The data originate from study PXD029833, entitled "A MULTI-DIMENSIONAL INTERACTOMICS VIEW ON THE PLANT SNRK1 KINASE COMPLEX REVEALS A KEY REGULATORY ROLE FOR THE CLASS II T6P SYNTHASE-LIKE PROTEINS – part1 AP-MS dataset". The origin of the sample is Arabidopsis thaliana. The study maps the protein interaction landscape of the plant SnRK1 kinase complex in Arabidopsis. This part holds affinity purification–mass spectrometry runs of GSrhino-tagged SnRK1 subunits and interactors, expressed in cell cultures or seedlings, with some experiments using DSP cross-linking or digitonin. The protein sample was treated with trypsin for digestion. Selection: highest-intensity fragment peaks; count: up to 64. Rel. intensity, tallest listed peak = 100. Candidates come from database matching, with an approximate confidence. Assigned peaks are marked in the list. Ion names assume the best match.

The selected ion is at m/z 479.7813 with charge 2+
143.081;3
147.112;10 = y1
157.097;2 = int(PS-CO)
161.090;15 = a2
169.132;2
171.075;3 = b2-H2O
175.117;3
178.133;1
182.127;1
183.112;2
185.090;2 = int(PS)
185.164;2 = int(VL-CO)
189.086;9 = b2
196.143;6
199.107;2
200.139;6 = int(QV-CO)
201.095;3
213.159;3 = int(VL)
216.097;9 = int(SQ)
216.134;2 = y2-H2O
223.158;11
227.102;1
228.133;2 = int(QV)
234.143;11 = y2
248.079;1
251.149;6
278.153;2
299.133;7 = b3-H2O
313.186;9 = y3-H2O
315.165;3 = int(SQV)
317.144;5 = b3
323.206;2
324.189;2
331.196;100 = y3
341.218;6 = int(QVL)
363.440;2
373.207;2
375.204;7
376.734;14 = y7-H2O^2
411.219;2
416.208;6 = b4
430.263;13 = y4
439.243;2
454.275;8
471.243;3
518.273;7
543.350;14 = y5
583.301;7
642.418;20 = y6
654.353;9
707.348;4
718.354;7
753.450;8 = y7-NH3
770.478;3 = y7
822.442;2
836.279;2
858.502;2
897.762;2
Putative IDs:
#1 TSQVLVPSK, 0.99
Monoisotopic mass: 957.5495 Da; Intensity explained: 71%; Bonds covered: 7 of 8; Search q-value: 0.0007; Specificity: one end was not made by the enzyme; Order not shown by the fragments: T1-S2